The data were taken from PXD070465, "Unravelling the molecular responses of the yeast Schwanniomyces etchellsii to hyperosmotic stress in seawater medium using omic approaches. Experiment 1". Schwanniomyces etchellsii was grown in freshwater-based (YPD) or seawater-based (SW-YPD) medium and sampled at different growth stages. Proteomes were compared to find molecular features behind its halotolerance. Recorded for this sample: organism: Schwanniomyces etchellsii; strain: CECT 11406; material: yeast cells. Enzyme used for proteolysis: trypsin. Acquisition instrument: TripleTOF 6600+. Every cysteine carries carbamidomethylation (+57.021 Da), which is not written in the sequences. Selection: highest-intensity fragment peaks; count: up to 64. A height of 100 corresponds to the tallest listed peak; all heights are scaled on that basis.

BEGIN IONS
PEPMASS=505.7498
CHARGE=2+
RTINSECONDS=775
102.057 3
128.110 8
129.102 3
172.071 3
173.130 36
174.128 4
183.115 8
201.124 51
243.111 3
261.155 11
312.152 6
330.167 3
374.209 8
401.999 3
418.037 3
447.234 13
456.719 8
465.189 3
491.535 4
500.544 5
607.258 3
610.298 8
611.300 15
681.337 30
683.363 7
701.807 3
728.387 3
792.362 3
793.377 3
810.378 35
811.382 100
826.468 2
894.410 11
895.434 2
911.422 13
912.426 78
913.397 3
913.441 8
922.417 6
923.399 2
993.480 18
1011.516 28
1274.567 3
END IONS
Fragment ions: y1-18 = 129.10, a2 = 173.13, b2-18 = 183.12, b2 = 201.12, y3 = 261.16, b3-18 = 312.15, b3 = 330.17, y4 = 447.23, y5 = 610.30, y6 = 681.34, y7-18 = 792.36, y7 = 810.38, y8-17 = 894.41, y8 = 911.42
Match: VTEAYWGGK, 99%
Mods: none
Formula: C47H67N11O14
Calculated mass: 1009.4869 Da
Precursor mass error: -1.8 ppm
Explained intensity: 41%
Precursor neutral mass: 1009.485 Da
Residues the ladder does not order: G7-K9